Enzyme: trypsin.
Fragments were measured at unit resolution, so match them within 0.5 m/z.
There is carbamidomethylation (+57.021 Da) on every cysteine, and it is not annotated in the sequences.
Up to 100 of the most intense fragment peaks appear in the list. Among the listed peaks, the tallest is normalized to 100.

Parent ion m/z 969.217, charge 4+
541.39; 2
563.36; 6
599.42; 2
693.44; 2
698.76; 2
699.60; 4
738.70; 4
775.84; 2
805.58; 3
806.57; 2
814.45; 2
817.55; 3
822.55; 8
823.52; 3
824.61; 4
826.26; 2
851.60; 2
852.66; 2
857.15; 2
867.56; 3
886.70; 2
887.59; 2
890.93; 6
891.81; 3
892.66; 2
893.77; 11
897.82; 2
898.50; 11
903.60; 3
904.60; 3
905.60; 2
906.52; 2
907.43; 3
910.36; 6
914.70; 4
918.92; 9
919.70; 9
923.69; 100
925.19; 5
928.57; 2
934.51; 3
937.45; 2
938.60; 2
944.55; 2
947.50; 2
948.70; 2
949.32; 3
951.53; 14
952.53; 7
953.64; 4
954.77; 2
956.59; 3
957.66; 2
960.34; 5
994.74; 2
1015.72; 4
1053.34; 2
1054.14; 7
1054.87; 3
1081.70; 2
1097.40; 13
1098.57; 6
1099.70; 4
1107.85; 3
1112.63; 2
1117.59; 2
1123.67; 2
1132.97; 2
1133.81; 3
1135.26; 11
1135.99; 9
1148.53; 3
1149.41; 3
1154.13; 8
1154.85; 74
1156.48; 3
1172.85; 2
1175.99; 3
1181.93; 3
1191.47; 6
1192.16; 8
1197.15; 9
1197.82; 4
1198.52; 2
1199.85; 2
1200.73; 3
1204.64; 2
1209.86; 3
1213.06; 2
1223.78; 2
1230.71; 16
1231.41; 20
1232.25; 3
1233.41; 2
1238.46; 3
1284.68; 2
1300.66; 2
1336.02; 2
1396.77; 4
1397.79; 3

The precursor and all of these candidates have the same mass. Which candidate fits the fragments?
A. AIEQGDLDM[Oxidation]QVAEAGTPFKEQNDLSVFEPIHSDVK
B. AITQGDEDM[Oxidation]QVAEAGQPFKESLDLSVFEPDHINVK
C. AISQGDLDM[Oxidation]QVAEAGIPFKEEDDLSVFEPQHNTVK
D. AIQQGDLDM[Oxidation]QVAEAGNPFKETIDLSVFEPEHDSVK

B. Per candidate, the matched b and y ions number 7 for A, 26 for B, 14 for C and 7 for D.

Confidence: 98%
Fragment annotation: 822.55: y7+; 951.53: y8+; 923.69: y25+++; 1135.26: y30+++; 1197.15: y32+++; 1204.64: b11+; 823.52: y7+ isotope; 952.53: y8+ isotope